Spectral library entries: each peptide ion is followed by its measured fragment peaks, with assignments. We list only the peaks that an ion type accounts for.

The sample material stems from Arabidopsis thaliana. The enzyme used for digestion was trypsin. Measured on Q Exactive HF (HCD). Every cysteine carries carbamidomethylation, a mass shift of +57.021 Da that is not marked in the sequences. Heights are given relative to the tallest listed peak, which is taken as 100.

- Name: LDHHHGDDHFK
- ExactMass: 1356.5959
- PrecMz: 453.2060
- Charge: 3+
Mass      Intensity Annotation
110.072   100       H immonium
120.081   34        F immonium
129.102   44        y1-H2O
130.086   21        y1-NH3
147.113   25        y1
167.092   11        int(HG-CO)
195.087   25        int(HG)
201.123   12        a2
229.119   5         b2
253.093   20        int(DH)
275.124   22        int(HH)
276.171   3         y2-H2O
294.182   17        y2
348.165   4         b3-H2O
366.176   11        b3
377.166   11        y9³⁺
390.151   5         int(DHH)
425.139   4         int(HGDD)
428.190   4         y7²⁺
431.240   14        y3
447.201   11        p-H2O³⁺
496.718   4         y8²⁺
503.236   5         b4
532.716   6         b9²⁺
546.269   10        y4
565.250   13        y9²⁺
622.763   4         y10²⁺
623.264   6         y10²⁺ 13C
718.313   14        y6
855.372   15        y7
927.372   4         b8
992.435   3         y8
$$$$
Confidence in the match: very high, 99%

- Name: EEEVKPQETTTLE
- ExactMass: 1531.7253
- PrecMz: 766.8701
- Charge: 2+
Mass      Intensity Annotation
102.055   66        a1
130.050   28        y1-H2O
148.060   51        y1
231.098   20        a2
241.081   57        b2-H2O
243.135   11        y2-H2O
259.093   58        b2
261.144   100       y2
355.162   13        int(PQE)
362.194   12        y3
370.123   42        b3-H2O
388.134   60        b3
469.193   30        b4-H2O
487.205   21        b4
951.438   23        b8-H2O
1046.542  20        y9
1254.587  34        b11-H2O
1272.601  22        b11
$$$$
Confidence in the match: very high, 99%

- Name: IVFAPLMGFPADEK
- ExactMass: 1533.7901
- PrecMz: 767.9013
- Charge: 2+
Mass      Intensity Annotation
120.081   51        F immonium
129.103   17        y1-H2O
147.112   20        y1
183.148   22        int(PL-CO)
185.165   73        a2
191.118   11        int(FA-CO)
211.144   20        int(PL)
213.160   91        b2
219.113   11        int(FA)
247.144   6         int(VF)
276.155   7         y2
318.181   7         int(VFA)
360.228   59        b3
403.268   7         a4
431.267   9         b4
552.773   43        y10²⁺
559.270   57        y5
706.342   7         y6
763.361   35        y7
1104.538  100       y10
1175.573  18        y11
1322.646  30        y12
$$$$
Confidence in the match: very high, 99%

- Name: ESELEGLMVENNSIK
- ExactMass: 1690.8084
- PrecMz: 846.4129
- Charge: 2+
Mass      Intensity Annotation
102.056   10        a1
129.102   15        y1-H2O
147.112   9         y1
187.071   13        int(EG)
199.072   33        b2-H2O
201.124   11        int(SI)
217.082   11        b2
243.134   31        int(EL)
328.113   63        b3-H2O
346.124   47        b3
441.198   11        b4-H2O
570.234   9         b5-H2O
575.317   12        y5
627.267   11        b6-H2O
704.355   29        y6
803.427   42        y7
934.463   87        y8
1104.575  100       y10
1233.617  48        y11
1346.686  10        y12
$$$$
Confidence in the match: very high, 99%